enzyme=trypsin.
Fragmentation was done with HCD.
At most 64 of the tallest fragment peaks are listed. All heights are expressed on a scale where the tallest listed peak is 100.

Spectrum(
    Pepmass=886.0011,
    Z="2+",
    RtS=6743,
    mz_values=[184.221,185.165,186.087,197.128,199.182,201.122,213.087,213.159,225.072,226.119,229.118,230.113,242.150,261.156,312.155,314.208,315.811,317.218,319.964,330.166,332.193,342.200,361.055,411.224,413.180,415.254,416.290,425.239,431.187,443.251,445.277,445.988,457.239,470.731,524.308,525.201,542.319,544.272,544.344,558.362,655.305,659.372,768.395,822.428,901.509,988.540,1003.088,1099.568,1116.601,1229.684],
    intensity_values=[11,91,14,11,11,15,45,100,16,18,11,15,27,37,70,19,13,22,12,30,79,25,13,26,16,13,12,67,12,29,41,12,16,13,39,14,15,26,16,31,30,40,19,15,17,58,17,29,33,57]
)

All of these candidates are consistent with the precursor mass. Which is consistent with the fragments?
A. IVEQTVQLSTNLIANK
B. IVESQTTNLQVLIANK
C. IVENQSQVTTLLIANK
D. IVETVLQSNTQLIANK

IVETVLQSNTQLIANK, listed as D. Compare the matched b and y ions: 6 for A, 6 for B, 6 for C and 12 for D.

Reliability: 99%
Explained peaks:
185.165  a2
186.087  internal AN
201.122  internal TV
213.159  b2
229.118  internal VE
230.113  internal TQ
242.150  internal LQ
261.156  y2
312.155  internal VET-H2O
314.208  a3
330.166  internal VET
332.193  y3
342.200  b3
415.254  a4
425.239  b4-H2O
431.187  internal QSNT
443.251  b4
445.277  y4
457.239  internal NTQL
524.308  b5-H2O
542.319  b5
558.362  y5
901.509  y8
988.540  y9
1099.568  y10-NH3
1116.601  y10
1229.684  y11